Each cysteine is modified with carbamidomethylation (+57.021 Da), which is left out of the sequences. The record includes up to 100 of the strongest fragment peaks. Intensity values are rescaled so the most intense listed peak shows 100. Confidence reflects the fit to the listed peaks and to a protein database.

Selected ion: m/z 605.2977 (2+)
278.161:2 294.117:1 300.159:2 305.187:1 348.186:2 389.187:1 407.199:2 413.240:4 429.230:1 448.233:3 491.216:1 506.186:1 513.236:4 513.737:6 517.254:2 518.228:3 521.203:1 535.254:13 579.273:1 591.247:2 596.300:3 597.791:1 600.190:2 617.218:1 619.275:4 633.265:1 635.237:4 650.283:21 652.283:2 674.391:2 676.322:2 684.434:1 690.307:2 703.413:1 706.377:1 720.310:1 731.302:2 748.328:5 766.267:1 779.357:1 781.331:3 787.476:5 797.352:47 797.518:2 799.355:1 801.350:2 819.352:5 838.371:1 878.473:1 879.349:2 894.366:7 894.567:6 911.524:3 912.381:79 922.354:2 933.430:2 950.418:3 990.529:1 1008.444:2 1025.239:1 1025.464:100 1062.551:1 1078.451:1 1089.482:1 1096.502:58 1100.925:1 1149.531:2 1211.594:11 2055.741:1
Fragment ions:
y3	407.199
y4	535.254
y5	650.283
y6	797.352
y7	912.381
y8	1025.464
y8²⁺	513.236
y9	1096.502
b4	413.240
y3-H2O	389.187
y4-NH3	518.228
y7-H2O	894.366
y8-NH3	1008.444
int ALD	300.159
int LDFD	491.216
int DFDQ	506.186
Leading candidate: IALDFDQEMK
Confidence: secure
Mods: none | Calculated mass: 1208.5747 Da | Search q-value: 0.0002 | Observed mass: 1208.581 Da

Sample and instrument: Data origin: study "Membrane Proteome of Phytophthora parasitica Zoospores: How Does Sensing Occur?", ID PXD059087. The sample was taken from Phytophthora nicotianae. Recorded for this sample: material: zoospore flagella membrane fraction; time: zoospore stage; medium: V8 liquid medium, then 2% water agar for 7 days, zoospores released in water; extract: membrane-enriched (Mem-PER), SDS-PAGE gel band in-gel tryptic digest. The protease used was trypsin. Measurements were performed with timsTOF Pro as the instrument.